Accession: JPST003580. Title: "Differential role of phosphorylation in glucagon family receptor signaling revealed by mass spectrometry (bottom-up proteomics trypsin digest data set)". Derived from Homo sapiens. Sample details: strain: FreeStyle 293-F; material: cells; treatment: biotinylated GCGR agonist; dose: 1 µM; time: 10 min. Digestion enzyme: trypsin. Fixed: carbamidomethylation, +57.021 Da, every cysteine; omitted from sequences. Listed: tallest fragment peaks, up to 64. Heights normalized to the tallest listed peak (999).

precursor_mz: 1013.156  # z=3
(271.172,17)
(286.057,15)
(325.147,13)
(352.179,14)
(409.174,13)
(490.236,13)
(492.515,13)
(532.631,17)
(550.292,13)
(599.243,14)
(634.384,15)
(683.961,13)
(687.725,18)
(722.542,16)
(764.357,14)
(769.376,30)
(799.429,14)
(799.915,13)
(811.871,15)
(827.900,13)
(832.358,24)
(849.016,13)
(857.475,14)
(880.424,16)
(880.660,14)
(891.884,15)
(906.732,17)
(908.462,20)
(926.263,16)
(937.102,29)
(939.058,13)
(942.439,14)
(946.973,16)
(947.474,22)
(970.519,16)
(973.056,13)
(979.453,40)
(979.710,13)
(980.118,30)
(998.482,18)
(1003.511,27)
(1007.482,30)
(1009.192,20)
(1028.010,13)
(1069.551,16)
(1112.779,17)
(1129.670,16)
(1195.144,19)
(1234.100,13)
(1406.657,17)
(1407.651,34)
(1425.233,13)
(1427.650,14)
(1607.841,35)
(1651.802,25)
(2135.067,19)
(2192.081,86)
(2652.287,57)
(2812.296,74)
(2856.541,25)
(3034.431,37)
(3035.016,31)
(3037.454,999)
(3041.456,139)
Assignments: y9 at 998.482, y15 at 1651.802, y18(2+) +GAI at 946.973, y19(2+) +L at 1003.511, y20 +E at 2135.067, y21 +G at 2192.081, parent-NH3(3+) at 1007.482, parent at 3037.454, y18(2+) iso1 at 947.474
Peptide matches:
* LLCGECLGELGAIDPGRLDFSTTETQGK | low
Observed mass: 3036.446 Da